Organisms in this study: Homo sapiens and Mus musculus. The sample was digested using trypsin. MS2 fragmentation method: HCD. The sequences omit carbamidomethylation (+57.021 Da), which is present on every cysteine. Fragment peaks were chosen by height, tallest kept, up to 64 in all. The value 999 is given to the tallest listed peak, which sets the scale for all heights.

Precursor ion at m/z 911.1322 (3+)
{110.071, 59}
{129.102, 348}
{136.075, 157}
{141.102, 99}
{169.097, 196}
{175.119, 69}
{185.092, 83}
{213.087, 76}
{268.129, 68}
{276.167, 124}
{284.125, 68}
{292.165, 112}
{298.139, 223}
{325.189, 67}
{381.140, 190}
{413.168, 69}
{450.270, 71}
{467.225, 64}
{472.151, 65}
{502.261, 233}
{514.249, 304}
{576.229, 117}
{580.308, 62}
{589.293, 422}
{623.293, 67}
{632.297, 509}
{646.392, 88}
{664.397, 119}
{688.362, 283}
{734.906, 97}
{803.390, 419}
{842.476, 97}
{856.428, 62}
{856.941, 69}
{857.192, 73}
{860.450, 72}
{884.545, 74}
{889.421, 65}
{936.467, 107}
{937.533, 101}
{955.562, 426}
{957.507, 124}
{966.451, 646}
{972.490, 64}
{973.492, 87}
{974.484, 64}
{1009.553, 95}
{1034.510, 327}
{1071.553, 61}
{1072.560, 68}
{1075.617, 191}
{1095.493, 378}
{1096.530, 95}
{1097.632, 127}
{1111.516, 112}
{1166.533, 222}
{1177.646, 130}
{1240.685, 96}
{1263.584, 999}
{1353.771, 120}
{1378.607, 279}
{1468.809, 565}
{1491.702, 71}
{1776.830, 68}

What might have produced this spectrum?
YKPAPLATLPSTLDPAEYDVSPETR - 0.99

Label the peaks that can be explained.
1263.584 y11
966.451 y8
1468.809 b14
632.297 y11++
955.562 b9
589.293 y5
803.390 y7
1095.493 y9
514.249 int(PSTLD)
688.362 y6
1378.607 y12
502.261 y4
298.139 int(PAE)
1166.533 y10
169.097 int(PA)
136.075 imm. Y
276.167 y2
1353.771 b13
576.229 int(PAEYD)
292.165 b2
141.102 int(PA-CO)
734.906 b14++
842.476 b8
1240.685 b12
185.092 int(PS)
213.087 int(DP)
1491.702 y13
450.270 int(PAPLA)
175.119 y1
413.168 int(DPAE)
284.125 int(DPA)
1776.830 y16
623.293 y11-H2O++

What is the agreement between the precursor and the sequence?
Calculated m/z: 911.1324; error: -0.2 ppm.